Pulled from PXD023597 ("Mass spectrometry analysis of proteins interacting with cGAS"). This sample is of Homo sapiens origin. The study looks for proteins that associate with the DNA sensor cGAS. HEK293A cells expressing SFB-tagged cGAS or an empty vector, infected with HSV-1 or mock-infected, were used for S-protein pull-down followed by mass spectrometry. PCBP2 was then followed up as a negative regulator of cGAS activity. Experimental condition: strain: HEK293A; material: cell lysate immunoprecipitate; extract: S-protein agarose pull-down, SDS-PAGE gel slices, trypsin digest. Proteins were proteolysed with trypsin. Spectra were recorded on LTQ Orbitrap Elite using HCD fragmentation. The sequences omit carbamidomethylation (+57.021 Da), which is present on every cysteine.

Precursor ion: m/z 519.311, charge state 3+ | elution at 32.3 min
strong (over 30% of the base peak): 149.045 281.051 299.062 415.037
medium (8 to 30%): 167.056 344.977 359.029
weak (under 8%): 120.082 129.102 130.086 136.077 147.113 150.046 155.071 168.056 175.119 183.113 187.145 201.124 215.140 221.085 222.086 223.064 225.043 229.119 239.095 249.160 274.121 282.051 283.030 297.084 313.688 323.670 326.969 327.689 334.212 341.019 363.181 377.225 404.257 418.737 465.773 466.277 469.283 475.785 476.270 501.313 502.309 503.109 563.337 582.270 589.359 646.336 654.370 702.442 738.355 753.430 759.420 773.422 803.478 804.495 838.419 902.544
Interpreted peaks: y1-H2O 129.102 | y1-NH3 130.086 | y1 147.113 | b7++ 327.689 | y3 363.181 | b8++ 377.225 | b9-H2O++ 418.737 | y4 476.270 | y5 589.359 | b7 654.370 | y6 702.442 | b8 753.430 | y7 803.478 | y8 902.544
Likeliest peptide: KRGGSPAVTLLISEK, probability 90%
PTMs: none | Chemical formula: C68H122N20O21 | Bond coverage: 7 of 14 | Source protein: Cyclic GMP-AMP synthase (CGAS, Q8N884) | Species: Homo sapiens | Neutral mass: 1554.911 Da | Order not shown by the fragments: K1-A7, S13-E14